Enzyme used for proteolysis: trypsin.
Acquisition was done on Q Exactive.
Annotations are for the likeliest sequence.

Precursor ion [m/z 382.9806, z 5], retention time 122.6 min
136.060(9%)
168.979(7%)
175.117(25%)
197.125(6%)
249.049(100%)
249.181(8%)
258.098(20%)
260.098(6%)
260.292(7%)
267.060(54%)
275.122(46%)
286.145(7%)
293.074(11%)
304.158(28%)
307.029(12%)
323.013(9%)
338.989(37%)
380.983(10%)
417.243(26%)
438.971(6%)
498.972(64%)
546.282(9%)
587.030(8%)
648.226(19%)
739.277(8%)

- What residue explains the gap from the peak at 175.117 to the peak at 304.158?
  Delta = 129.041; match: glutamate (E) (residue mass 129.043).

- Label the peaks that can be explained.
  y1+ +R (175.117); y2+ +E (304.158); y3+ +I (417.243); y4+ +E (546.282); b2+ +HH (275.122); b4++ +ED (260.098); b5+ +E (648.226); y2-H2O+ (286.145)

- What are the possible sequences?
  HHEDEIDHHSKEIER
Chance of being right: 99%

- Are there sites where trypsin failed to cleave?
  The sequence shows 1: after K11.